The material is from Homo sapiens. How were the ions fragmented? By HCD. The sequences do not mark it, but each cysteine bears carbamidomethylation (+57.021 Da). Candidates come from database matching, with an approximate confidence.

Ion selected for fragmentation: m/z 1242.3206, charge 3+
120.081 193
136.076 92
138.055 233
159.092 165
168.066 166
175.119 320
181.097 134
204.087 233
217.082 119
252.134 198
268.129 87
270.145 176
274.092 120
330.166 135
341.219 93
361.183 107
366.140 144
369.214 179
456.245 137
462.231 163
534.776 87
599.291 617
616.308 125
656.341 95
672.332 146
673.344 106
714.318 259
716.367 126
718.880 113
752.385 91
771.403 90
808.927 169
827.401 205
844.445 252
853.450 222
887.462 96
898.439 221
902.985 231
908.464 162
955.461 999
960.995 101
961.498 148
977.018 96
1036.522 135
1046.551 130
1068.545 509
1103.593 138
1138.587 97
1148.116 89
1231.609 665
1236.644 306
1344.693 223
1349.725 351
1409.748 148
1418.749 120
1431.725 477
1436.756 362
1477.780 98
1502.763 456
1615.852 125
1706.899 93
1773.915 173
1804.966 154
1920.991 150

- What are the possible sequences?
  SELWGVVHGATVLSPTAVFGTLASLYLGALDHTADR (0.99)

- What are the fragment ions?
  * 175.119 = y1 +R
* 361.183 = y3 +AD
* 181.097 = y3^2
* 462.231 = y4 +T
* 599.291 = y5 +H
* 714.318 = y6 +D
* 827.401 = y7 +L
* 898.439 = y8 +A
* 955.461 = y9 +G
* 1068.545 = y10 +L
* 534.776 = y10^2
* 1231.609 = y11 +Y
* 616.308 = y11^2
* 1344.693 = y12 +L
* 1431.725 = y13 +S
* 716.367 = y13^2
* 1502.763 = y14 +A
* 1615.852 = y15 +L
* 1773.915 = y17 +GT
* 887.462 = y17^2
* 1920.991 = y18 +F
* 960.995 = y18^2
* 1477.780 = y29^2
* 217.082 = b2 +SE
* 330.166 = b3 +L
* 672.332 = b6 +WGV
* 771.403 = b7 +V
* 908.464 = b8 +H
* 1036.522 = b10 +GA
* 1236.644 = b12 +TV
* 1349.725 = b13 +L
* 1436.756 = b14 +S
* 718.880 = b14^2
* 853.450 = b17^2 +PTA
* 1804.966 = b18 +V
* 902.985 = b18^2
* 1418.749 = b14-18
* 808.927 = b16-18^2
* 844.445 = b17-18^2
* 1046.551 = b21-18^2
* 252.134 = int(PTA-18)
* 270.145 = int(PTA)
* 369.214 = int(PTAV)
* 120.081 = imm(F)
* 136.076 = imm(Y)
* 159.092 = imm(W)
* 961.498 = y18^2 isotope

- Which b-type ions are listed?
  b2, b3, b6, b7, b8, b10, b12, b13, b14, b17 and b18.

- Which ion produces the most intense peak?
  The peak at m/z 955.461 is the ion y9, which here means the last 9 residues (GALDHTADR), charge 1+.

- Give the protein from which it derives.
  Angiotensinogen (AGT, P01019), residues 113 to 148.

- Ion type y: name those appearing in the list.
  y1, y3, y4, y5, y6, y7, y8, y9, y10, y11, y12, y13, y14, y15, y17, y18 and y29.